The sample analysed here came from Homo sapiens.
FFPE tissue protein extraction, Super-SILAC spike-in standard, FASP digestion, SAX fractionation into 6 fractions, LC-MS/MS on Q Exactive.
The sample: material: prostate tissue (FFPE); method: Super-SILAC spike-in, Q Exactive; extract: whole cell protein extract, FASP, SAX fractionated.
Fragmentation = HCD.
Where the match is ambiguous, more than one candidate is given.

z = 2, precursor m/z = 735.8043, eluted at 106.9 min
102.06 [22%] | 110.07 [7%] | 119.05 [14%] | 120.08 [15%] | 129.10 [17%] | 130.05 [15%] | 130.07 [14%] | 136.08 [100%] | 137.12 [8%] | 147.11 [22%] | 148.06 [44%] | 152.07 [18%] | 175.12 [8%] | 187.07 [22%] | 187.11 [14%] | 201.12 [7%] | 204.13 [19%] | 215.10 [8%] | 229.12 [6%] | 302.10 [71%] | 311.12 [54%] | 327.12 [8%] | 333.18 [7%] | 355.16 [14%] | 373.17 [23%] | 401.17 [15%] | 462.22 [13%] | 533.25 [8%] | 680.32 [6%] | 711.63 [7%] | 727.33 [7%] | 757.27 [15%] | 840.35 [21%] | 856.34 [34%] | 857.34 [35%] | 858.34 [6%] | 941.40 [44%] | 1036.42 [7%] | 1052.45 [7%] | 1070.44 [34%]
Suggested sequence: (ac)-DDKETC(cam)FAEEGK (secure, 98%)
Calculated mass: 1469.5980 Da | Error: -2.7 ppm | Bonds covered: 9 of 11 | Taxon: Homo sapiens | Order not shown by the fragments: D1-K3
Matched peaks:
102.06 [22%] "immonium E" | 110.07 [7%] "?" | 119.05 [14%] "?" | 120.08 [15%] "immonium F" | 129.10 [17%] "y1-H2O+" | 130.05 [15%] "a1+" | 130.07 [14%] "?" | 136.08 [100%] "?" | 137.12 [8%] "?" | 147.11 [22%] "y1+" | 148.06 [44%] "?" | 152.07 [18%] "?" | 175.12 [8%] "?" | 187.07 [22%] "?" | 187.11 [14%] "y2-NH3+" | 201.12 [7%] "?" | 204.13 [19%] "y2+" | 215.10 [8%] "?" | 229.12 [6%] "?" | 302.10 [71%] "?" | 311.12 [54%] "?" | 327.12 [8%] "?" | 333.18 [7%] "y3+" | 355.16 [14%] "?" | 373.17 [23%] "a3+" | 401.17 [15%] "b3+" | 462.22 [13%] "y4+" | 533.25 [8%] "y5+" | 680.32 [6%] "y6+" | 711.63 [7%] "?" | 727.33 [7%] "?" | 757.27 [15%] "?" | 840.35 [21%] "y7+" | 856.34 [34%] "?" | 857.34 [35%] "?" | 858.34 [6%] "?" | 941.40 [44%] "y8+" | 1036.42 [7%] "?" | 1052.45 [7%] "y9-H2O+" | 1070.44 [34%] "y9+"